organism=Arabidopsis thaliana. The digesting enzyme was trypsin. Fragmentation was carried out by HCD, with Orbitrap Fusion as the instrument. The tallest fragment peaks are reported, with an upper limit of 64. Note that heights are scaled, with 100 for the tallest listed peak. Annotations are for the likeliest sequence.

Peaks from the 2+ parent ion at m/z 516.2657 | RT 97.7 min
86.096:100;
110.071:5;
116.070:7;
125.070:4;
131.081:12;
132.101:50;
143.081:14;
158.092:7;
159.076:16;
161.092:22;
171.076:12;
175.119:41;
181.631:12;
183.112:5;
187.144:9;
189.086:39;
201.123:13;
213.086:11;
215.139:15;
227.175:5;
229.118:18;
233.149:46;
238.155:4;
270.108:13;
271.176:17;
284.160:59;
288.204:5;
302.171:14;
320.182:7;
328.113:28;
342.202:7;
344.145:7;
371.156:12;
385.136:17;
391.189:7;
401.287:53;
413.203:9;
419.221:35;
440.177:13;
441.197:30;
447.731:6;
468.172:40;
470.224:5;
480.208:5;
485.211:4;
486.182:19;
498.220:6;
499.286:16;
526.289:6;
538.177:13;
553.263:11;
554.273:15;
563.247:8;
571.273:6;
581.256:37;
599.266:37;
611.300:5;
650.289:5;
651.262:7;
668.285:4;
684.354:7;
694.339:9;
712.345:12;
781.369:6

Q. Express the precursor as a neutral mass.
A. That works out to 1030.517 Da: (m/z − 1.00728) × 2.

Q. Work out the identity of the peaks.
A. 86.096 [immonium L/I], 131.081 [a2+], 132.101 [y1+], 159.076 [b2+], 215.139 [y2-H2O+], 233.149 [y2+], 270.108 [GPD internal], 302.171 [y3-H2O+], 320.182 [y3+], 328.113 [PDD internal], 342.202 [DLI internal], 344.145 [DDL internal], 371.156 [b4+], 385.136 [GPDD internal], 441.197 [PDDL internal], 468.172 [b5-H2O+], 486.182 [b5+], 571.273 [a6+], 581.256 [b6-H2O+], 599.266 [b6+], 684.354 [a7+], 694.339 [b7-H2O+], 712.345 [b7+], 781.369 [b8-H2O+]

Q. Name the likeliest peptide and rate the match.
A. TGPDDLISTL
Posterior probability: 99%

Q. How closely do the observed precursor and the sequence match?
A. The expected m/z is 516.2664, making the error -1.4 ppm.